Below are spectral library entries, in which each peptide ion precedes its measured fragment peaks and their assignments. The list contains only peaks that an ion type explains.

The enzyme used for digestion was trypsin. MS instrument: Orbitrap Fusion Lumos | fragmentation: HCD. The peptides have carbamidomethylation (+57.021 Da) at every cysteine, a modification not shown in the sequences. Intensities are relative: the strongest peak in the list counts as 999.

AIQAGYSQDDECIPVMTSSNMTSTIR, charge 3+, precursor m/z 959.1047
mz=136.076 int=79 [immonium Y]
mz=169.134 int=86 [int(PV-28)]
mz=175.119 int=115 [y1]
mz=197.129 int=108 [int(PV)]
mz=313.188 int=99 [b3]
mz=328.169 int=91 [int(PVM)]
mz=384.225 int=65 [b4]
mz=389.251 int=58 [y3]
mz=429.218 int=76 [int(PVMT)]
mz=476.284 int=133 [y4]
mz=577.332 int=116 [y5]
mz=604.311 int=204 [b6]
mz=614.787 int=57 [y11^2]
mz=703.842 int=65 [y13-18^2]
mz=704.340 int=70 [y13-17^2]
mz=708.372 int=79 [y6]
mz=712.849 int=999 [y13^2]
mz=819.396 int=55 [b8]
mz=822.414 int=119 [y7]
mz=909.448 int=230 [y8]
mz=953.093 int=82 [precursor-18^3]
mz=996.479 int=298 [y9]
mz=1097.527 int=365 [y10]
mz=1136.496 int=61 [y20^2]
mz=1178.499 int=91 [b11]
mz=1228.568 int=286 [y11]
mz=1327.640 int=53 [y12]
mz=1338.527 int=287 [b12]
mz=1407.669 int=53 [y13-17]
mz=1424.689 int=732 [y13]
mz=1433.598 int=84 [b13-18]
mz=1434.596 int=94 [b13-17]
mz=1451.614 int=779 [b13]
mz=1647.735 int=62 [b15]
Reliability: 0.99

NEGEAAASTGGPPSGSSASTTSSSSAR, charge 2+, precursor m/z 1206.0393
mz=175.119 int=149 [y1]
mz=216.098 int=115 [a2]
mz=226.082 int=82 [b2-18]
mz=244.093 int=318 [b2]
mz=258.109 int=138 [int(GEA)]
mz=301.115 int=137 [b3]
mz=329.146 int=84 [int(GEAA)]
mz=333.188 int=97 [y3]
mz=413.131 int=80 [b4-17]
mz=420.221 int=96 [y4]
mz=430.158 int=175 [b4]
mz=484.167 int=87 [b5-17]
mz=501.194 int=98 [b5]
mz=507.254 int=112 [y5]
mz=555.205 int=225 [b6-17]
mz=572.231 int=106 [b6]
mz=594.284 int=198 [y6]
mz=626.241 int=152 [b7-17]
mz=643.268 int=69 [b7]
mz=695.332 int=181 [y7]
mz=733.840 int=472 [y16^2]
mz=796.381 int=157 [y8]
mz=883.412 int=334 [y9]
mz=954.448 int=152 [y10]
mz=1041.481 int=214 [y11]
mz=1128.514 int=153 [y12]
mz=1185.536 int=369 [y13]
mz=1272.568 int=160 [y14]
mz=1369.620 int=428 [y15]
mz=1448.660 int=116 [y16-18]
mz=1449.658 int=152 [y16-17]
mz=1466.672 int=999 [y16]
mz=1506.677 int=68 [y17-17]
mz=1523.694 int=489 [y17]
mz=1563.703 int=62 [y18-17]
mz=1580.716 int=780 [y18]
mz=1681.763 int=435 [y19]
mz=1750.774 int=75 [y20-18]
mz=1768.796 int=596 [y20]
mz=1839.834 int=326 [y21]
mz=1910.871 int=147 [y22]
Reliability: 0.99